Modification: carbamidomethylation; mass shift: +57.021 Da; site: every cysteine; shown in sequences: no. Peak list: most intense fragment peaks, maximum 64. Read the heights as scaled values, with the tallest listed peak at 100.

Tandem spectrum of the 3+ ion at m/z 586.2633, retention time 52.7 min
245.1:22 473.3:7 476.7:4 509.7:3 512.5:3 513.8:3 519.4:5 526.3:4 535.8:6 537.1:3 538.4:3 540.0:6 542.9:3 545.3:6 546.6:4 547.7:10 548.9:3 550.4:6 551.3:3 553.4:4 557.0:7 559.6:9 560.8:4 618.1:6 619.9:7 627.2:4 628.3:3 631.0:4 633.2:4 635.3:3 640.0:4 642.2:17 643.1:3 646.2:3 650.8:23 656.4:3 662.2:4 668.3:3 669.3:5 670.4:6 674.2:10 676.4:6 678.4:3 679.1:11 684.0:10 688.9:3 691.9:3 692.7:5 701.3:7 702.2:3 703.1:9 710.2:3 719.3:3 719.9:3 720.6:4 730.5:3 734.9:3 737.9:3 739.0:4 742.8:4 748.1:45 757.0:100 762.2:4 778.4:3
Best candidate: DNSHVSHTELYTQPE
Estimated probability: 98%
Runners-up: none
Matched intensity: 43%; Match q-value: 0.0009; Source protein: Fructose-bisphosphate aldolase (fba1, P36580); Protein's organism: Schizosaccharomyces pombe; Measured neutral mass: 1755.768 Da
Labelled peaks:
- 245.1: y2
- 553.4: b5
- 559.6: y9 2+
- 642.2: b11 2+
- 684.0: b12-H2O 2+
- 748.1: b13-H2O 2+
- 757.0: b13 2+

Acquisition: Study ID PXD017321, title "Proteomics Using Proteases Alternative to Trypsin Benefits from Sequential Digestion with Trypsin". Sample: Schizosaccharomyces pombe OY26. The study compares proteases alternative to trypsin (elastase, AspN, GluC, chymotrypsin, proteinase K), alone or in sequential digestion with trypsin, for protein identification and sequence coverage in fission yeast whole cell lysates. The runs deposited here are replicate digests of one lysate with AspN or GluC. The sample: strain: oy26; material: whole cell lysate; extract: in-gel digest with AspN. Proteolysis: Asp-N. The instrument in this experiment was LTQ Orbitrap Elite; ions were fragmented by CID. Expect fragment mass errors of up to 0.5 m/z.